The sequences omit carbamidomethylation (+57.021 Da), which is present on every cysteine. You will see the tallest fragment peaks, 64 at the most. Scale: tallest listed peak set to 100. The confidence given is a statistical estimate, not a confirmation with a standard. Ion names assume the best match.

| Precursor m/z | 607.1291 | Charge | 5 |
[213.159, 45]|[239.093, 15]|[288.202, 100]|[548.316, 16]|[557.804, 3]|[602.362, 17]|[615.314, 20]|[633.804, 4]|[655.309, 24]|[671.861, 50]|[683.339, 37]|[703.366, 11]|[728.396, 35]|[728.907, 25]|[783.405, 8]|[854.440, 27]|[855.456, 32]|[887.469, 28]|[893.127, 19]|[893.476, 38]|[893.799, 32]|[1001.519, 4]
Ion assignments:
| m/z | ion |
|---|---|
| 288.202 | y_2 |
| 655.309 | y_5 |
| 783.405 | y_6 |
| 854.440 | y_7 |
| 1001.519 | y_8 |
| 557.804 | y_9++ |
| 615.314 | y_10++ |
| 671.861 | y_11++ |
| 728.396 | y_12++ |
| 893.127 | y_24+++ |
| 213.159 | b_2 |
| 893.476 | b_18-NH3++ |
Call: VIAADSGTVLHQGDVLLLDLFAKHDDLR
Probability: 0.90
Mods: none
Molecular formula: C135H219N37O42
Theoretical neutral mass: 3030.6138 Da
Mass error: -1.6 ppm
Explained intensity: 63%
Bond coverage: 11 of 27
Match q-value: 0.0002
Taxon: Pseudomonas putida
Measured neutral mass: 3030.609 Da
Residues whose order the peaks leave open: V1-I2, D5-L16, H24-D26, L27-R28

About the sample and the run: The sample is from Pseudomonas putida KT2440. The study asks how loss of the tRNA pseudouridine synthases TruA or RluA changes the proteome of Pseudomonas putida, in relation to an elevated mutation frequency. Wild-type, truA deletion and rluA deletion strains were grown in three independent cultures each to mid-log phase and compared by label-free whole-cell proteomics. Conditions of this sample: strain: PaW85 (KT2440 isogenic); material: whole cells; genotype: rluA deletion; medium: M9 glucose + casamino acids; time: mid-log phase. The digest was prepared with trypsin. Spectra from LTQ Orbitrap XL.